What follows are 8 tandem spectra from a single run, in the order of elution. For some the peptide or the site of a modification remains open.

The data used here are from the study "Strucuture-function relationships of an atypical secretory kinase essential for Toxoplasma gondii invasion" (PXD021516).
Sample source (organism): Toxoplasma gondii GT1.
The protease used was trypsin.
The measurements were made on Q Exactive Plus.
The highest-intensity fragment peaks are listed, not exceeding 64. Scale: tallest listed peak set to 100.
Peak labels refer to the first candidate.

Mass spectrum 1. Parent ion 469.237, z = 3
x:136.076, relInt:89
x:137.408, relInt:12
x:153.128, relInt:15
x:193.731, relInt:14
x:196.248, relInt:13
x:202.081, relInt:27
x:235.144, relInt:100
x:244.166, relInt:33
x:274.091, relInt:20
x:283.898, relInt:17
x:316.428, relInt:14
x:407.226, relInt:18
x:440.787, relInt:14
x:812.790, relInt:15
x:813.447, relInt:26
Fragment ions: 244.166 y2+ +PK; 813.447 y8+; 407.226 y8++; 235.144 a2+; 202.081 int(SN); 136.076 Y immonium
Ranked matches:
1) YVSNEPGASKEPK | 60%

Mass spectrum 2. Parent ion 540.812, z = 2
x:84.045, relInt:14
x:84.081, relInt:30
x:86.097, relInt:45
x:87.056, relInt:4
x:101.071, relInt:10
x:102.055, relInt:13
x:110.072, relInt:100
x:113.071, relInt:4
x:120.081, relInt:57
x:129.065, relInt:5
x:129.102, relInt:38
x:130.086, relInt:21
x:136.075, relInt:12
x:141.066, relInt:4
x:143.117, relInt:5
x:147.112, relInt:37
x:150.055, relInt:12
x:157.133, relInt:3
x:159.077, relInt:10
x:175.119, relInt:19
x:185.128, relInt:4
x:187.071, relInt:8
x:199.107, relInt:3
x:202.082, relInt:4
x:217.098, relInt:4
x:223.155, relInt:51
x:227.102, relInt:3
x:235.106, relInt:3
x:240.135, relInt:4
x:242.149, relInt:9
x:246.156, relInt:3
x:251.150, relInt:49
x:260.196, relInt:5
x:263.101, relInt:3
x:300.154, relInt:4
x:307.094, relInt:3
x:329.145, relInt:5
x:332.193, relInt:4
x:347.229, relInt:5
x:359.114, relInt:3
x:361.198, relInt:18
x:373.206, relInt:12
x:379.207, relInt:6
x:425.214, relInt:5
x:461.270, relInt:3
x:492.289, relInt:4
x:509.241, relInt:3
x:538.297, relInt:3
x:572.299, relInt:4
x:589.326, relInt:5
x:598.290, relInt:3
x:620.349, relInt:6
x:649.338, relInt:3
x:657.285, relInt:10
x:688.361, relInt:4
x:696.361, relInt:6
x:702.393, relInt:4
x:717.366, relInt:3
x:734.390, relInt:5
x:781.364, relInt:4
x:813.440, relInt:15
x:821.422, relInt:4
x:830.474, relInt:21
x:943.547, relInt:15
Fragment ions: 147.112 y1+ +K; 260.196 y2+ +L; 347.229 y3+ +S; 461.270 y4+ +N; 589.326 y5+ +Q; 830.474 y7+ +QI; 943.547 y8+ +L; 251.150 b2+ +HL; 379.207 b3+ +Q; 492.289 b4+ +I; 620.349 b5+ +Q; 734.390 b6+ +N; 821.422 b7+ +S; 129.102 y1-H2O+; 130.086 y1-NH3+; 572.299 y5-NH3+; 813.440 y7-NH3+; 361.198 b3-H2O+; 717.366 b6-NH3+; 223.155 a2+; 202.082 int(NS); 242.149 int(LQ); 84.045 Q-NH3 immonium; 84.081 K-NH3 immonium; 86.097 L/I immonium; 87.056 N immonium; 101.071 Q immonium; 110.072 H immonium
Ranked matches:
1) HLQIQNSLK | 99%
Formula: C47H81N15O14
From protein: Rhoptry neck protein RON6 (TGGT1_297960B, S7UJX5)
Residues: 416-424

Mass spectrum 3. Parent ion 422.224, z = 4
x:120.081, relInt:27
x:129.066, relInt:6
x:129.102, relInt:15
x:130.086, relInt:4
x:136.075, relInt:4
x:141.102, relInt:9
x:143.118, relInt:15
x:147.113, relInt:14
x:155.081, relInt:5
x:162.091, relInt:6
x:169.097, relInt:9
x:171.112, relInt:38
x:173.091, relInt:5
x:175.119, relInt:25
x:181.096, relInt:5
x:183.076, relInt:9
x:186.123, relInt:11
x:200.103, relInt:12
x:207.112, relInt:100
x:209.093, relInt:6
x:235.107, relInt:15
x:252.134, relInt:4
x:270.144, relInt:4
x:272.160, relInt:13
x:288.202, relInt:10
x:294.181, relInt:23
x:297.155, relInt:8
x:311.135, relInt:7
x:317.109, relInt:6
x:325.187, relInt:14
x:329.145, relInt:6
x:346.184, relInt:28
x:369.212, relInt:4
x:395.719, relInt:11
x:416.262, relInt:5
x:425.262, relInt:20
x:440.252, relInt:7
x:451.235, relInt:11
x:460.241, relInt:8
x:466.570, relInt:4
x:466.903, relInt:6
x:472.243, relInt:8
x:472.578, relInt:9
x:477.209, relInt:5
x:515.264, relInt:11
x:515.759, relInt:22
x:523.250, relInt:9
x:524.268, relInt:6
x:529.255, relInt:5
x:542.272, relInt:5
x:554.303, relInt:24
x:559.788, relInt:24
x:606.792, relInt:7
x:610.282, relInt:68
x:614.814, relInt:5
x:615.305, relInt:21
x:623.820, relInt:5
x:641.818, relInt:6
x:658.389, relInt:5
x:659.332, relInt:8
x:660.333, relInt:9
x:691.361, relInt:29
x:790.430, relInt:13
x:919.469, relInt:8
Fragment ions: 175.119 y1+ +R; 288.202 y2+ +I; 425.262 y3+ +H; 554.303 y4+ +E; 691.361 y5+ +H; 346.184 y5++; 790.430 y6+ +V; 395.719 y6++; 919.469 y7+ +E; 460.241 y7++; 524.268 y8++ +Q; 559.788 y9++ +A; 623.820 y10++ +Q; 659.332 y11++ +A; 472.243 y12+++ +P; 171.112 b2+ +VA; 272.160 b3+ +T; 369.212 b4+ +P; 440.252 b5+ +A; 451.235 y7-H2O++; 515.264 y8-H2O++; 515.759 y8-NH3++; 614.814 y10-H2O++; 615.305 y10-NH3++; 143.118 a2+; 141.102 int(PA-CO); 155.081 int(AT-H2O); 169.097 int(PA); 173.091 int(AT); 200.103 int(AQ); 252.134 int(ATP-H2O); 270.144 int(ATP); 297.155 int(PAQ); 311.135 int(AQE-H2O); 329.145 int(AQE); 472.578 y12+++ isotope
Ranked matches:
1) VATPAQAQEVHEHIR | 99%
Formula: C72H116N24O23
From protein: Triosephosphate isomerase (TGGT1_225930, A0A125YV67)
Residues: 176-190

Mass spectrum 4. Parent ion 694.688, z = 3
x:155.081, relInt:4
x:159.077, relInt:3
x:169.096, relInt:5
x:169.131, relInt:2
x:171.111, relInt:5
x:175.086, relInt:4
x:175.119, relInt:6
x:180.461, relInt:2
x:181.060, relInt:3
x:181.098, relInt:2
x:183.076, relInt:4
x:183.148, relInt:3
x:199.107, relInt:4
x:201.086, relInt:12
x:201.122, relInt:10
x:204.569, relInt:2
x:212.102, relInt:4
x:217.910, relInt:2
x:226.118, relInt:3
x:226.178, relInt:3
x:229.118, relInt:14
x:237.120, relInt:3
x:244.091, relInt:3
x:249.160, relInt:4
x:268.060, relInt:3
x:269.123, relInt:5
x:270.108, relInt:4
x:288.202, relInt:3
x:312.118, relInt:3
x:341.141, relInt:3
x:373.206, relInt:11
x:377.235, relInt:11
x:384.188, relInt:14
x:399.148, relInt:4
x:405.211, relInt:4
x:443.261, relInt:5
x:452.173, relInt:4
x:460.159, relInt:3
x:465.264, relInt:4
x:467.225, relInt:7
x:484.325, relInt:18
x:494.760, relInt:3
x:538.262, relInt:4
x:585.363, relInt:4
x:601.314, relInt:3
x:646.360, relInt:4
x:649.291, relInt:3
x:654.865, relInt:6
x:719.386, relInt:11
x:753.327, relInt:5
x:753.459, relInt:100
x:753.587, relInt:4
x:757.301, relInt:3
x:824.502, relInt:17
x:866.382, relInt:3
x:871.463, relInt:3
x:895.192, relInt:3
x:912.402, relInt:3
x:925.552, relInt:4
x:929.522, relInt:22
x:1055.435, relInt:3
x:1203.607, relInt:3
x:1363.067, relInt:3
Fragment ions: 175.119 y1+ +R; 288.202 y2+ +L; 484.325 y4+ +PV; 585.363 y5+ +T; 753.459 y7+ +PA; 377.235 y7++; 824.502 y8+ +A; 925.552 y9+ +T; 654.865 y13++; 201.086 b2+ +EA; 646.360 y13-NH3++; 183.076 b2-H2O+; 312.118 b3-H2O+; 399.148 b4-H2O+; 159.077 int(SA); 169.096 int(AP); 171.111 int(PT-CO); 181.098 int(PT-H2O); 199.107 int(PT); 226.118 int(GAP); 384.188 int(PTGQ)
Ranked matches:
1) EAESASAGAPTGQTAPATPVLR | 90%
Formula: C87H144N26O33
From protein: Uncharacterized protein (TGGT1_230940, S7V277)
Residues: 416-437

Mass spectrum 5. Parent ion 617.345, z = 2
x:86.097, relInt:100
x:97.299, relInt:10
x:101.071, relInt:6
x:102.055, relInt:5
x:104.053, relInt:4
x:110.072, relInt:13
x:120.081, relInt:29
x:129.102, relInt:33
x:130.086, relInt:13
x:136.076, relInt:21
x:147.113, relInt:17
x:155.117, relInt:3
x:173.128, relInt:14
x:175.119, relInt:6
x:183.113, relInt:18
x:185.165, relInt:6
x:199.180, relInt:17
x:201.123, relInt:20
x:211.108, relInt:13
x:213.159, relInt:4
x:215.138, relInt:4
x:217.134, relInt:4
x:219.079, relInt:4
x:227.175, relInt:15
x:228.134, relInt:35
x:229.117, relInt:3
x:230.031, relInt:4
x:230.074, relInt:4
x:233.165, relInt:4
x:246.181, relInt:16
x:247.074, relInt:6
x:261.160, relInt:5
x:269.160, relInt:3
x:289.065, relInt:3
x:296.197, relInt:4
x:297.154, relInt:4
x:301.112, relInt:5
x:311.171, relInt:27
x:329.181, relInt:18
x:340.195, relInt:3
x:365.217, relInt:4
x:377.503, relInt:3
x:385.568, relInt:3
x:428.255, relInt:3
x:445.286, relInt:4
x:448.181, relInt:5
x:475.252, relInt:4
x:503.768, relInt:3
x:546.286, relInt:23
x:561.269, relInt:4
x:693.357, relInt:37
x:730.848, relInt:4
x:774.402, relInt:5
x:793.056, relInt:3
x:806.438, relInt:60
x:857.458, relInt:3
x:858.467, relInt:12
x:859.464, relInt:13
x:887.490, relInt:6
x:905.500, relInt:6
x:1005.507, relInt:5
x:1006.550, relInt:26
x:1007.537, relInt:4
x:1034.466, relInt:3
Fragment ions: 147.113 y1+ +K; 246.181 y2+ +V; 475.252 y4+ +ND; 546.286 y5+ +A; 693.357 y6+ +F; 806.438 y7+ +L; 905.500 y8+ +V; 1006.550 y9+ +T; 228.134 b2+ +LN; 329.181 b3+ +T; 428.255 b4+ +V; 129.102 y1-H2O+; 130.086 y1-NH3+; 887.490 y8-H2O+; 211.108 b2-NH3+; 311.171 b3-H2O+; 173.128 int(TV-CO); 183.113 int(TV-H2O); 185.165 int(VL-CO); 201.123 int(TV); 213.159 int(VL); 230.074 int(ND); 233.165 int(LF-CO); 261.160 int(LF); 301.112 int(AND); 448.181 int(FAND); 86.097 L/I immonium; 120.081 F immonium
Ranked matches:
1) LNTVLFANDVK | 99%
Formula: C56H92N14O17
From protein: FAD Malate-dehydrogenase (MDH-FAD) (TGGT1_288500, S7VY67)
Residues: 445-455

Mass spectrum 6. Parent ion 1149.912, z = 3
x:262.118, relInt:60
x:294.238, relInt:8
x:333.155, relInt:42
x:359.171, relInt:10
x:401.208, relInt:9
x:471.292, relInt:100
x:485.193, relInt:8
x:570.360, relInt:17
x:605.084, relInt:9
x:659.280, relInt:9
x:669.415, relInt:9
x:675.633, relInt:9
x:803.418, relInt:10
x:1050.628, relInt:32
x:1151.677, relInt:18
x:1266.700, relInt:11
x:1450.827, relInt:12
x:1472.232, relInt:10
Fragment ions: 471.292 y4+; 570.360 y5+ +V; 1050.628 y10+; 1151.677 y11+ +T; 1266.700 y12+ +D; 1450.827 y14+ +AI; 1472.232 y28++; 262.118 b2+ +FN; 333.155 b3+ +A; 659.280 b7-H2O+
Ranked matches:
1) FNAATGDSYTQFGSHNISVAIDTPNGLVVPNIK | 90%
Formula: C153H235N41O50
From protein: Dihydrolipoamide acetyltransferase component of pyruvate dehydrogenase complex (TGGT1_319920, S7UK76)
Residues: 508-540

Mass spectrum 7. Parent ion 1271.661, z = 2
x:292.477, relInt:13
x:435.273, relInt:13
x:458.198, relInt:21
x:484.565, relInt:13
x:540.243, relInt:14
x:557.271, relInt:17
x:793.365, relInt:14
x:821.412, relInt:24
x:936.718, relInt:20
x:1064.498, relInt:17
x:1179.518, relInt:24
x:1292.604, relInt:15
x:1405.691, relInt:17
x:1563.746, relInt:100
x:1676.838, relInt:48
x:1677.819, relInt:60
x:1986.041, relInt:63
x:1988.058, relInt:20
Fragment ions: 435.273 y3+ +FIR; 821.412 y7+; 1064.498 y9+ +QD; 1179.518 y10+ +D; 1292.604 y11+ +I; 1405.691 y12+ +L; 1563.746 y14+ +GT; 1676.838 y15+ +I; 1986.041 y18+ +PLV; 557.271 b6+; 540.243 b6-NH3+
Ranked matches:
1) VNSANAPLVIGTLIDQDAAEDFIR | 90%
Formula: C111H180N30O38
From protein: Clathrin heavy chain (TGGT1_290950, A0A125YSB0)
Residues: 837-860

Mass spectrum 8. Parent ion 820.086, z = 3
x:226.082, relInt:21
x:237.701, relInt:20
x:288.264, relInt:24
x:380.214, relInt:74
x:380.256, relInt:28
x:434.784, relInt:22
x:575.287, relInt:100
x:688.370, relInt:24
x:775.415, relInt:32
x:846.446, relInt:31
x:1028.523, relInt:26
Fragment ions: 575.287 y7+; 688.370 y8+ +L; 775.415 y9+ +S; 846.446 y10+ +A
Ranked matches:
1) VGASDGPALIMDAMLGIASLGGASGAR | 60%